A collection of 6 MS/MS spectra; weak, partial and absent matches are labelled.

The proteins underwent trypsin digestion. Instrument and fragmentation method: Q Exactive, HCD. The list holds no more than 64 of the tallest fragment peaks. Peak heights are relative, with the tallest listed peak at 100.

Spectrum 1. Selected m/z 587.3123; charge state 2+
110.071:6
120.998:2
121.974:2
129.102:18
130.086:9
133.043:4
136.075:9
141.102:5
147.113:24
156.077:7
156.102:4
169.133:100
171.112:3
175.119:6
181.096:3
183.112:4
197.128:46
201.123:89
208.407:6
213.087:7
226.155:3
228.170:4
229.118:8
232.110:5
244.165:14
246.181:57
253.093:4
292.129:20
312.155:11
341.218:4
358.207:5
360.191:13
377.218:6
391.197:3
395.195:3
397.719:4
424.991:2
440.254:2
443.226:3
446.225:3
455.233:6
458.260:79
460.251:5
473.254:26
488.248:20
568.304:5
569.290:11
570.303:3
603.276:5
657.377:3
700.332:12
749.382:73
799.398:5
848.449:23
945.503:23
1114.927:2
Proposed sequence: DIPVYQPDVK
Confidence in the match: probable, 95%
Close rivals: none close
Error: +2.0 ppm
Interpreted peaks:
* 129.102 = y1-H2O
* 130.086 = y1-NH3
* 136.075 = imm Y
* 147.113 = y1
* 169.133 = internal-PV-CO
* 197.128 = internal-PV
* 201.123 = a2
* 213.087 = internal-PD
* 228.170 = y2-H2O
* 229.118 = b2
* 246.181 = y2
* 292.129 = internal-YQ
* 312.155 = internal-PDV
* 360.191 = internal-PVY
* 391.197 = internal-VYQ
* 440.254 = y4-H2O
* 458.260 = y4
* 473.254 = y8^2
* 488.248 = internal-PVYQ
* 568.304 = y5-H2O
* 569.290 = y5-NH3
* 700.332 = internal-PVYQPD
* 749.382 = y6
* 848.449 = y7
* 945.503 = y8

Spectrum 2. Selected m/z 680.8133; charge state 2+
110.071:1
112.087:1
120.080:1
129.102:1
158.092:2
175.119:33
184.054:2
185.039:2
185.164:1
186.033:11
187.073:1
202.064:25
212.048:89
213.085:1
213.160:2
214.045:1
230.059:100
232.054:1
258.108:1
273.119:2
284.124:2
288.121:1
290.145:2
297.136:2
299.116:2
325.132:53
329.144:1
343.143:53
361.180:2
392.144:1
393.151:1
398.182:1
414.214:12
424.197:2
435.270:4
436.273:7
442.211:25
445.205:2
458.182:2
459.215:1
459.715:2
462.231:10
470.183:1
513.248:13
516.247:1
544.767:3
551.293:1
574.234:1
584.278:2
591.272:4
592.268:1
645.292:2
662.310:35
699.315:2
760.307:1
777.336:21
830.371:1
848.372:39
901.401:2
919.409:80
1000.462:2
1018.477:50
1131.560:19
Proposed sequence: not identified

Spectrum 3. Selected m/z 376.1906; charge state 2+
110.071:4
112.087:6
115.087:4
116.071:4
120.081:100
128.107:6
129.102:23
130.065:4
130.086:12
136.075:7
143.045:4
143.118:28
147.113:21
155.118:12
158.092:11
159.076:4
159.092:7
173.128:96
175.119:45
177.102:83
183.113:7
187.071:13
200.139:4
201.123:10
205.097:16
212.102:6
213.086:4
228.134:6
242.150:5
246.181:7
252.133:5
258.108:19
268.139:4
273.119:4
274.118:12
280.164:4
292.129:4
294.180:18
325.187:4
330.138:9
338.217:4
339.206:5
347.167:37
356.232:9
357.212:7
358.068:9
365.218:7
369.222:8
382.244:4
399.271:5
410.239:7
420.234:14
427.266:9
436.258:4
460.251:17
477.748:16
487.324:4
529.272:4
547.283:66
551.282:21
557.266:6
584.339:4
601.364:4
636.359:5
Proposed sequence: GFSIGDR
Confidence in the match: uncertain, 45%
Close rivals: none close
Interpreted peaks:
* 112.087 = imm R-NH3
* 120.081 = imm F
* 158.092 = y1-NH3
* 173.128 = internal-SI-CO
* 175.119 = y1
* 177.102 = a2
* 183.113 = internal-SI-H2O
* 201.123 = internal-SI
* 205.097 = b2
* 273.119 = y2-NH3
* 274.118 = b3-H2O
* 292.129 = b3
* 330.138 = y3-NH3
* 347.167 = y3
* 460.251 = y4
* 529.272 = y5-H2O
* 547.283 = y5

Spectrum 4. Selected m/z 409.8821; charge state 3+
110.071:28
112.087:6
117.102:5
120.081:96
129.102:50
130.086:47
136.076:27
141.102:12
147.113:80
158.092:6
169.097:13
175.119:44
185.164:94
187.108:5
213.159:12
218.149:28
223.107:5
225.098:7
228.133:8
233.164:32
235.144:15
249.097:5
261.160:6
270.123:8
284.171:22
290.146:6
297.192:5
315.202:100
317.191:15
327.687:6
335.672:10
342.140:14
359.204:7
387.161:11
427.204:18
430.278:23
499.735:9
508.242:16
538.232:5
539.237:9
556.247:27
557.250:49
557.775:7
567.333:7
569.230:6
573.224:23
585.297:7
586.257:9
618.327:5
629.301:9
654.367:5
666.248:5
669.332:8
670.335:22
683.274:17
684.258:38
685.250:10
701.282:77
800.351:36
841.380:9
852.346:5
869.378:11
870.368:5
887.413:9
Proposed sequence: LVQADRDDPAK
Confidence in the match: probable, 95%
Close rivals: none close
Error: -0.8 ppm
Interpreted peaks:
* 112.087 = imm R-NH3
* 129.102 = y1-H2O
* 130.086 = y1-NH3
* 147.113 = y1
* 185.164 = a2
* 213.159 = b2
* 218.149 = y2
* 297.192 = y3-H2O
* 315.202 = y3
* 387.161 = internal-DRD
* 508.242 = y9^2
* 557.775 = y10^2
* 887.413 = y8

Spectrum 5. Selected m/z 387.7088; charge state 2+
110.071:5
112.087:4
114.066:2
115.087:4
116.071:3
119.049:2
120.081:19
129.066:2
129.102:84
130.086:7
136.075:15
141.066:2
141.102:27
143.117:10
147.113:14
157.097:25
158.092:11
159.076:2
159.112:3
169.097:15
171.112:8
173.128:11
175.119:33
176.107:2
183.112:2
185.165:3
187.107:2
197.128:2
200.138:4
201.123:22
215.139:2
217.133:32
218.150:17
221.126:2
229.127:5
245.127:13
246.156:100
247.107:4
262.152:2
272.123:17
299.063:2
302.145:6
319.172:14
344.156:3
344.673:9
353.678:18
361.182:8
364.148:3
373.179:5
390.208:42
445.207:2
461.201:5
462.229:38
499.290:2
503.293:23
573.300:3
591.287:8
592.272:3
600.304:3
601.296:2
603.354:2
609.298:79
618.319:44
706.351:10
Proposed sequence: GVDIAGSR
Confidence in the match: probable, 95%
Close rivals: none close
Error: -0.2 ppm
Interpreted peaks:
* 112.087 = imm R-NH3
* 129.102 = a2
* 157.097 = b2
* 158.092 = y1-NH3
* 175.119 = y1
* 245.127 = y2-NH3
* 262.152 = y2
* 272.123 = b3
* 302.145 = y3-NH3
* 319.172 = y3
* 373.179 = y4-NH3
* 390.208 = y4
* 503.293 = y5
* 601.296 = y6-NH3
* 618.319 = y6

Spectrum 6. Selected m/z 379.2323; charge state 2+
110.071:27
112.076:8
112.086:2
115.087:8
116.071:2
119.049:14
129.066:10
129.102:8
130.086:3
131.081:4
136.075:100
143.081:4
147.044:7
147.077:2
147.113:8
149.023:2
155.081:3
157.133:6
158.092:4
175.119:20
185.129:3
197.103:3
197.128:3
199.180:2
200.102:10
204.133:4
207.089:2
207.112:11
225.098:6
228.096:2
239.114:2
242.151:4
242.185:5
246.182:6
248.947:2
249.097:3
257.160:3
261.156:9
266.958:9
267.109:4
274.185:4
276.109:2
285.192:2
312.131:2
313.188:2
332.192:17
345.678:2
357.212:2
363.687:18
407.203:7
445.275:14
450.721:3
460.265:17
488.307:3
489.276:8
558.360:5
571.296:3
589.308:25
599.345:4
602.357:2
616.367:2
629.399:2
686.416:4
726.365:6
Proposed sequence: AAVALANK
Confidence in the match: probable, 95%
Close rivals: none close
Error: +0.9 ppm
Interpreted peaks:
* 115.087 = a2
* 129.102 = y1-H2O
* 130.086 = y1-NH3
* 143.081 = b2
* 147.113 = y1
* 242.151 = b3
* 261.156 = y2
* 285.192 = a4
* 313.188 = b4
* 332.192 = y3
* 445.275 = y4
* 686.416 = y7